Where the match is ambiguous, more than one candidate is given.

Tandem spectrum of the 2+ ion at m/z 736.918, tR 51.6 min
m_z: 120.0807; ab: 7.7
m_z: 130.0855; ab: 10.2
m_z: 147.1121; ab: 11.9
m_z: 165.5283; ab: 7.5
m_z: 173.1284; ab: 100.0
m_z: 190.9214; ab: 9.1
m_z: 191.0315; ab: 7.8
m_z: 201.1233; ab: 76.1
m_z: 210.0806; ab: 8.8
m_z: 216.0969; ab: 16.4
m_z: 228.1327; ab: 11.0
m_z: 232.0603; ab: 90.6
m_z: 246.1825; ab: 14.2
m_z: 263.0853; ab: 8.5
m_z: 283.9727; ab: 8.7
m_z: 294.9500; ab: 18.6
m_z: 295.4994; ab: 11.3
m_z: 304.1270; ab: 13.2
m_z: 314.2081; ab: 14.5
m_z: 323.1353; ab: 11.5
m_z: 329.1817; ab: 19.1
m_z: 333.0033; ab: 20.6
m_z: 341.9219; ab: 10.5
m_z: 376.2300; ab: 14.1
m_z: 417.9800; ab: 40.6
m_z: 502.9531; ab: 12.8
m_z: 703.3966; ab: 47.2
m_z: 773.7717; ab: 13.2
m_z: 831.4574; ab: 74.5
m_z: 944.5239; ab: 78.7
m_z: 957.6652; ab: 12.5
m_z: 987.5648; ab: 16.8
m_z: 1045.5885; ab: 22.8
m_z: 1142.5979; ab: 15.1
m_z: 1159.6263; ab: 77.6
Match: SIINTLQTQVEVK
Conf.: 99%
Modified residues: none
Formula: C64H113N17O22
Calculated mass: 1471.8246 Da
Matched intensity: 55%
Bonds covered: 7 of 12
Protein match: DEP domain-containing protein 7 (DEPDC7, Q96QD5)
Residues: 41-53
Taxon: Homo sapiens
Neutral mass: 1471.821 Da
Residues the ladder does not order: S1-I2, T5-L6, T8-E11
Matched peaks:
y1	147.11
y2	246.18
y6	703.40
y7	831.46
y9	1045.59
y10	1159.63
b2	201.12
b3	314.21
y1-NH3	130.09
y10-NH3	1142.60
a2	173.13
int NT	216.10
int IN	228.13
int INT	329.18

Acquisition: organism=Homo sapiens. Fragmentation = HCD.